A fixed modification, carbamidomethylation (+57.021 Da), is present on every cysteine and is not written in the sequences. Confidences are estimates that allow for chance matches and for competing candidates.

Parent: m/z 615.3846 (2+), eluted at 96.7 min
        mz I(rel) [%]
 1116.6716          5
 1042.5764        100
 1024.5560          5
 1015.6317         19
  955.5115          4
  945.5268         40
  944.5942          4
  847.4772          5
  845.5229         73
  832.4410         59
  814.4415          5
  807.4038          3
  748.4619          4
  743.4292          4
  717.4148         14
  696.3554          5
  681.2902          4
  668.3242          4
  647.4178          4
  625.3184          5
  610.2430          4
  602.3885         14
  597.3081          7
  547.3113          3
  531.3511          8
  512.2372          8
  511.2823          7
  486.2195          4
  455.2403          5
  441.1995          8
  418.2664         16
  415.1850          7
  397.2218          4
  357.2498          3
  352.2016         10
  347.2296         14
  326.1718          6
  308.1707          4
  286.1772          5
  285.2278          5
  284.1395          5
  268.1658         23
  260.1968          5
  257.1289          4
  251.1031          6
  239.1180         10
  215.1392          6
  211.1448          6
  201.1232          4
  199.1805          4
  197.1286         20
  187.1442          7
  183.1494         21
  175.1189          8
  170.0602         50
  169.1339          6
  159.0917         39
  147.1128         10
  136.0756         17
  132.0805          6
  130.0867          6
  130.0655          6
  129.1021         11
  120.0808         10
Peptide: ITAVPTFVLLR
Probability correct: 0.99
Modifications: none
Explained intensity: 23%
Backbone bonds with an ion: 7 of 10
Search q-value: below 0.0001
Neutral mass: 1228.755 Da
What each peak is: Imm-F at 120.08 | y1+ at 175.12 | a2+ at 187.14 | b2-H2O+ at 197.13 | b2+ at 215.14 | b3-H2O+ at 268.17 | b3+ at 286.18 | y5+ at 647.42 | y6+ at 748.46 | y7+ at 845.52 | y8+ at 944.59 | y9+ at 1015.63 | y10+ at 1116.67

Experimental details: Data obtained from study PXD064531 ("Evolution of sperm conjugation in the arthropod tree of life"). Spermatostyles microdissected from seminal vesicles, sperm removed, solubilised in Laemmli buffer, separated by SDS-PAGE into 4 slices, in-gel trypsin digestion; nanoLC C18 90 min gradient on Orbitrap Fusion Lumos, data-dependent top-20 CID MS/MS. Enzymatic digestion was performed using trypsin. Tandem mass spectra were obtained on Orbitrap Fusion Lumos.